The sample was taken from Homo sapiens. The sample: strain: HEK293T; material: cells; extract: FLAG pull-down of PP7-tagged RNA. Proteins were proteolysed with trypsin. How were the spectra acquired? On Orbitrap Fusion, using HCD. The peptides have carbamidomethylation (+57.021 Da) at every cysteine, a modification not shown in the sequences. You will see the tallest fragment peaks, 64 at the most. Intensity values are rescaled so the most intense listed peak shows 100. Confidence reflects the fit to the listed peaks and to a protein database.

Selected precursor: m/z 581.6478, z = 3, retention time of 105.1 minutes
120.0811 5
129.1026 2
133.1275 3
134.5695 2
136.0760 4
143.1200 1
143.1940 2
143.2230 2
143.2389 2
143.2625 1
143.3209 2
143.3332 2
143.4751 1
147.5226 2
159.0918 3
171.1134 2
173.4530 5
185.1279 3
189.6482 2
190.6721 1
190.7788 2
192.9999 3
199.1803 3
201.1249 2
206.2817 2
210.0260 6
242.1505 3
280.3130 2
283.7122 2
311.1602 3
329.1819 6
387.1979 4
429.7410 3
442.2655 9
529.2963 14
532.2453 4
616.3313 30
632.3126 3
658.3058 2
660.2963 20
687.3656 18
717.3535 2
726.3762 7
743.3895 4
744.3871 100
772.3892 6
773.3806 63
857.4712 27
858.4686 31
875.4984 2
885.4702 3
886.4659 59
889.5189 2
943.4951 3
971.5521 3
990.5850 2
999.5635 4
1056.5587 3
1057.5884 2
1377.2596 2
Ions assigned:
m/z 136.08: Y immonium
m/z 171.11: LG internal
m/z 185.13: y1
m/z 201.12: SL internal
m/z 242.15: y2
m/z 329.18: y3
m/z 387.20: b7++
m/z 442.27: y4
m/z 529.30: y5
m/z 532.25: b4
m/z 616.33: y6
m/z 660.30: b6
m/z 687.37: y7
m/z 726.38: y8-H2O
m/z 744.39: y8
m/z 773.38: b7
m/z 857.47: y9
m/z 858.47: a8
m/z 886.47: b8
m/z 971.55: a9
m/z 999.56: b9
m/z 1056.56: b10
Call: YR(+10.01)SDGALLLGASSLSGR(+10.01) (prob. 99%)
PTMs: a heavy SILAC label on R2 and a heavy SILAC label on R17
Molecular formula: C61[13C]12H123N15[15N]8O25
Share of listed intensity explained: 81%
Backbone bonds with an ion: 12 of 16
Source protein: Methylosome protein WDR77 (WDR77, Q9BQA1)